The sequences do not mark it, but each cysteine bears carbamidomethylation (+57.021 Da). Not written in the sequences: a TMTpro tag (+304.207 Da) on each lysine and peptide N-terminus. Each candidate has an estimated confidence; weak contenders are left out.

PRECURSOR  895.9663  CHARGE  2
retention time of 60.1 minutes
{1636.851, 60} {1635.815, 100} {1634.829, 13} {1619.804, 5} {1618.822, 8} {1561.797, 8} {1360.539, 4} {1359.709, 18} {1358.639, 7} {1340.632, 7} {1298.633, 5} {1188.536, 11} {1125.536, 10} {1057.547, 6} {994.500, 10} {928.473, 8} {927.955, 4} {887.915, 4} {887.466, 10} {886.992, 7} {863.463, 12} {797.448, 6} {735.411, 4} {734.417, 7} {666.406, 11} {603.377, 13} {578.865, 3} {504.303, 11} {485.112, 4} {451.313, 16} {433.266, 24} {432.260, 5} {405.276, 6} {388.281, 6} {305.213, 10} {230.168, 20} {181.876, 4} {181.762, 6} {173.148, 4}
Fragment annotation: b1 (433.266); y1 (451.313); b3 (603.377); b5 (863.463); b2 (504.303); y3 (666.406); b7 (1125.536); whole tag (305.213); b6 (994.500); precursor-NH3 2+ (887.466); y5 (928.473); b9 (1340.632); b4 (734.417); a1 (405.276); y6 (1057.547); y4 (797.448)
Sequence: QAVMEMMSQK (prob. 0.99)
Modified residues: only the fixed ones
Formula: C63[13C]14H133N15[15N]4O22S3
Calculated monoisotopic mass: 1789.9386 Da
Error: -11.5 ppm
Share of listed intensity explained: 35%
Bond coverage: 8 of 9

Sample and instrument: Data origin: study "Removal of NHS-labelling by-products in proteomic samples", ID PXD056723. Species in the dataset: Homo sapiens and Bos taurus. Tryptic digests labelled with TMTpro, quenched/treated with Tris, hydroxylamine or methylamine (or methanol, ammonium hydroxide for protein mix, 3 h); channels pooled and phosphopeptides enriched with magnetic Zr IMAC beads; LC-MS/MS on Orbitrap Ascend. Sample conditions: strain: Expi293; material: cell line tryptic peptides; treatment: Tris quench. Protein cleavage by trypsin. The mass spectrometer used was Orbitrap Ascend, with HCD as the fragmentation method.